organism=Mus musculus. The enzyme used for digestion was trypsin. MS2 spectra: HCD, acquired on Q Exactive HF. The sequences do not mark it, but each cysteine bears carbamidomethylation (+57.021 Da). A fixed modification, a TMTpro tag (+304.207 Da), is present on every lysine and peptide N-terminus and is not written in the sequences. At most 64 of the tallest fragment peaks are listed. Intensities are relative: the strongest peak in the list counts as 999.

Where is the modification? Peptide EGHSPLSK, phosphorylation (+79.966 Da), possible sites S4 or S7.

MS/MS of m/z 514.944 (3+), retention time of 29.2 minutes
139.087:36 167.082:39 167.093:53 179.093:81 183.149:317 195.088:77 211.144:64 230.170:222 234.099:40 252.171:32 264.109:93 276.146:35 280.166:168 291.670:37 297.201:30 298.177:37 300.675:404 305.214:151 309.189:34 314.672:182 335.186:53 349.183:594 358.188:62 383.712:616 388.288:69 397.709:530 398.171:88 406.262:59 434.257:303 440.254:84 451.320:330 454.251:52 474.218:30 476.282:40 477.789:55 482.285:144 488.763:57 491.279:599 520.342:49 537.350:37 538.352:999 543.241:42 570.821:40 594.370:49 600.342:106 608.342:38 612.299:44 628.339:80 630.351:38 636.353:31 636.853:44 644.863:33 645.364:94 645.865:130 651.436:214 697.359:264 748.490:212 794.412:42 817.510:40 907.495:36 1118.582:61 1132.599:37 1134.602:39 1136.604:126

The position is S4, as in EGHS[Phospho]PLSK. Evidence: y_2 at 538.352, y_3 at 651.436 and y_4 at 748.490. Fits S4. Does not fit S7.

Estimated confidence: near certain, 99%
What each peak is: 167.093 -> int GH-28, 183.149 -> int PL-28, 195.088 -> int GH, 211.144 -> int PL, 280.166 -> int PLS-18, 298.177 -> int PLS, 305.214 -> intact tag, 314.672 -> b_3(2+), 349.183 -> b_4-98(2+), 397.709 -> b_5-98(2+), 398.171 -> b_4(2+), 406.262 -> a_1, 434.257 -> b_1, 451.320 -> y_1, 454.251 -> b_6-98(2+), 477.789 -> y_6-98(2+), 482.285 -> parent-98(3+), 491.279 -> b_2, 520.342 -> y_2-18, 538.352 -> y_2, 600.342 -> a_3, 628.339 -> b_3, 651.436 -> y_3, 697.359 -> b_4-98, 748.490 -> y_4, 794.412 -> b_5-98, 817.510 -> y_5-98, 907.495 -> b_6-98